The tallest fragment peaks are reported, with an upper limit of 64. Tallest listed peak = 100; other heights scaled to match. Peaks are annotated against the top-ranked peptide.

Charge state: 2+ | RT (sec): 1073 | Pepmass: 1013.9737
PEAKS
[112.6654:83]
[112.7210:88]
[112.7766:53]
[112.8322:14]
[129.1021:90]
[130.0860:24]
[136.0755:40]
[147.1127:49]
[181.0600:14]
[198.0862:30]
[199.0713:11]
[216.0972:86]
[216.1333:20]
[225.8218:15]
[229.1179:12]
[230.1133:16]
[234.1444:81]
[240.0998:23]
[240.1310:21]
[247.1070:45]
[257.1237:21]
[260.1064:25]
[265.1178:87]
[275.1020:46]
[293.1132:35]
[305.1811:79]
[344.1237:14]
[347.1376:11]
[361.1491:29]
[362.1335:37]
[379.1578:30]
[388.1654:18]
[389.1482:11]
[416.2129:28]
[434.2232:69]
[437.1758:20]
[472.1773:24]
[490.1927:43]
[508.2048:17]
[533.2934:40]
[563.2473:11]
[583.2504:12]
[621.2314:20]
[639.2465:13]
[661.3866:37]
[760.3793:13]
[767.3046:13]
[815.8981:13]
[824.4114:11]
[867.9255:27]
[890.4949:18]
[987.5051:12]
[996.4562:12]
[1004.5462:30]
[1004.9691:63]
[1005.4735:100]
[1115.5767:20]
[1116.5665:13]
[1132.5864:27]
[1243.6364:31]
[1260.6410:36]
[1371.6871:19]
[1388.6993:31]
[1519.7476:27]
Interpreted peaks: 129.1021 is y1-H2O, 130.0860 is y1-NH3, 136.0755 is immonium Y, 147.1127 is y1, 198.0862 is int. SQ-H2O, 216.0972 is int. SQ, 216.1333 is y2-H2O, 229.1179 is int. VE, 230.1133 is int. TQ, 234.1444 is y2, 257.1237 is int. QQ, 260.1064 is int. QM, 265.1178 is a2, 275.1020 is b2-H2O, 293.1132 is b2, 305.1811 is y3, 347.1376 is int. SQM, 361.1491 is int. YSQ-H2O, 362.1335 is b3-H2O, 379.1578 is int. YSQ, 388.1654 is int. QMQ, 416.2129 is y4-H2O, 434.2232 is y4, 490.1927 is b4-H2O, 508.2048 is b4, 533.2934 is y5, 621.2314 is b5-H2O, 639.2465 is b5, 661.3866 is y6, 760.3793 is y13++, 767.3046 is b6, 815.8981 is y14-NH3++, 824.4114 is y14++, 867.9255 is y15++, 890.4949 is y8, 987.5051 is y9-NH3, 1004.5462 is y9, 1004.9691 is precursor-H2O++, 1005.4735 is precursor-NH3++, 1115.5767 is y10-NH3, 1132.5864 is y10, 1243.6364 is y11-NH3, 1260.6410 is y11, 1371.6871 is y12-NH3, 1388.6993 is y12, 1519.7476 is y13
Candidates: {"EYSQMQQQNTQKVEASK": "almost certain"}
Calculated mass: 2025.9426 Da
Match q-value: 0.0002
Organism: Homo sapiens
Precursor neutral mass: 2025.933 Da
Stretches of unproven order: E1-Y2, T10-Q11

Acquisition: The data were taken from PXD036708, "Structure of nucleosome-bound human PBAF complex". The sample was obtained from Homo sapiens. Experimental condition: strain: Expi293F; material: purified recombinant PBAF complex bound to acetylated nucleosome; treatment: DSS cross-linking with ADP-BeF3. Protease for the digest: trypsin. The fragmentation method was HCD, and the measurements were made on Q Exactive.